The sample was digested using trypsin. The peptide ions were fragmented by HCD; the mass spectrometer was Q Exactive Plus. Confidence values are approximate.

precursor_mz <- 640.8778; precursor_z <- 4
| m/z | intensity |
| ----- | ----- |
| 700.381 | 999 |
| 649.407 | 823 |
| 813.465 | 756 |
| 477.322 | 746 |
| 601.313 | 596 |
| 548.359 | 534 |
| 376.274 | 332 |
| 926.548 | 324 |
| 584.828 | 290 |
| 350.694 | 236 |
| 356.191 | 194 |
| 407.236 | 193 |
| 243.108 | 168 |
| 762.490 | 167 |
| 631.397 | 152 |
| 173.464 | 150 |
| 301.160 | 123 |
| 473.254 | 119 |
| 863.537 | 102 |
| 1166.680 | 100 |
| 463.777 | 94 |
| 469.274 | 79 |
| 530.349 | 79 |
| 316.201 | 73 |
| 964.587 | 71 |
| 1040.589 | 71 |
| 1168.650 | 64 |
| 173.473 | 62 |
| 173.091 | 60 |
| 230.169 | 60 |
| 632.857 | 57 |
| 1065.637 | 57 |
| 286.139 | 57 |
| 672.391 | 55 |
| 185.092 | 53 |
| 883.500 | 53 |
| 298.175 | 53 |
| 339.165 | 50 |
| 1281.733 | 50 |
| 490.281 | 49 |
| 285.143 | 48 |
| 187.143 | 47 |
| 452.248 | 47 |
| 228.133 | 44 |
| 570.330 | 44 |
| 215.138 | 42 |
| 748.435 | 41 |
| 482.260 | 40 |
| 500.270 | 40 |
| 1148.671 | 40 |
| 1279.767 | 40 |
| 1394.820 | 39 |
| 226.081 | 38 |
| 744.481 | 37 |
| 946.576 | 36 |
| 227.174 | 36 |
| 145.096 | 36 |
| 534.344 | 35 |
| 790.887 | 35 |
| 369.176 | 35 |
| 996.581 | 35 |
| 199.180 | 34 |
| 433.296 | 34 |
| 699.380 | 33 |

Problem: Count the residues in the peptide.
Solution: 20 residues long.

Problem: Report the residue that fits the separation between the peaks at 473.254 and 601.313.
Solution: The gap comes to 128.059. The residue that fits is glutamine (Q), residue mass 128.059.

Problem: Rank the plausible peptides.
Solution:
  (+229.16)-DGAQVLINQLLTTTTITATK(+229.16)	99%

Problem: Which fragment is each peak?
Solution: 145.096 [internal-TA-CO]; 173.091 [internal-TA]; 187.143 [internal-LT-CO]; 199.180 [internal-LI-CO]; 215.138 [internal-LT]; 227.174 [internal-LI]; 228.133 [internal-QV]; 230.169 [cleaved tag]; 243.108 [internal-NQ]; 316.201 [y4-H2O++]; 356.191 [internal-INQ]; 376.274 [y1]; 469.274 [internal-LINQ]; 473.254 [b3]; 477.322 [y2]; 530.349 [y3-H2O]; 548.359 [y3]; 601.313 [b4]; 631.397 [y4-H2O]; 649.407 [y4]; 700.381 [b5]; 744.481 [y5-H2O]; 762.490 [y5]; 813.465 [b6]; 863.537 [y6]; 926.548 [b7]; 946.576 [y7-H2O]; 964.587 [y7]; 1040.589 [b8]; 1065.637 [y8]; 1148.671 [y9-H2O]; 1166.680 [y9]; 1168.650 [b9]; 1279.767 [y10]; 1281.733 [b10]; 1394.820 [b11]

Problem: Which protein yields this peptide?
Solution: Ribosome biogenesis regulatory protein homolog (HT_0057260, G0SCH6, Chaetomium thermophilum), residues 57 to 76.

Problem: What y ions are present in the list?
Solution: y1, y2, y3, y4, y5, y6, y7, y8, y9 and y10.

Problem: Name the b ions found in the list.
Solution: b3, b4, b5, b6, b7, b8, b9, b10 and b11.

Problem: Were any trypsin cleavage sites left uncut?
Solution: Zero.